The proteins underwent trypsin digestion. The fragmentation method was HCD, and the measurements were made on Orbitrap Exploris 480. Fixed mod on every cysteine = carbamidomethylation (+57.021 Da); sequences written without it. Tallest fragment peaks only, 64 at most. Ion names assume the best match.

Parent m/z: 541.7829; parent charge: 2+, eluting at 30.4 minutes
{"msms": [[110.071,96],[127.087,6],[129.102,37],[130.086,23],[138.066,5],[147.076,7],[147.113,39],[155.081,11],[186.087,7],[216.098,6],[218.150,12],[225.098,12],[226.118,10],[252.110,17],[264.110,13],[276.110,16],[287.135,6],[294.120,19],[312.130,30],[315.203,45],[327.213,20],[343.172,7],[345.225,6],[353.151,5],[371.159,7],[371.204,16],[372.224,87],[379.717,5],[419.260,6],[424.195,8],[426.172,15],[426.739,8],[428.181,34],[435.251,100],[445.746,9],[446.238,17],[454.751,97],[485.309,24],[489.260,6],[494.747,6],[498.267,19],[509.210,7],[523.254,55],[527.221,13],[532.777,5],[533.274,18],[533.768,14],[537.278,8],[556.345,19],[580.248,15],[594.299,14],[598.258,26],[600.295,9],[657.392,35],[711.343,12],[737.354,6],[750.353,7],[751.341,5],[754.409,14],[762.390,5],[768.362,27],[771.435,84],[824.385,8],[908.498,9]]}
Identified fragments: y1 +K at 147.113, y2 +A at 218.150, y3 +P at 315.203, y4 +G at 372.224, y5 +I at 485.309, y6 +A at 556.345, y7 +T at 657.392, y8 +N at 771.435, y9 +H at 908.498, y9^2 at 454.751, y10^2 +S at 498.267, b3 +SSH at 312.130, b4 +N at 426.172, b5 +T at 527.221, b6 +A at 598.258, b7 +I at 711.343, b8 +G at 768.362, y1-H2O at 129.102, y1-NH3 at 130.086, y8-NH3 at 754.409, y9-H2O^2 at 445.746, y9-NH3^2 at 446.238, y10-H2O^2 at 489.260, b3-H2O at 294.120, b5-H2O at 509.210, b6-H2O at 580.248, b8-H2O at 750.353, b8-NH3 at 751.341, a2 at 147.076, precursor-H2O^2 at 532.777, precursor-NH3^2 at 533.274, int. GP-CO at 127.087, int. GP at 155.081, int. NT at 216.098, int. SH at 225.098, int. GPA at 226.118, int. HN at 252.110, int. NTA at 287.135, int. HNTA at 424.195, imm. H at 110.071
Shortlist:
1. SSHNTAIGPAK (prob. 99%)
Elemental formula: C45H75N15O16 | Calculated monoisotopic mass: 1081.5516 Da | Cleavages seen: 10 of 10 | Precursor neutral mass: 1081.551 Da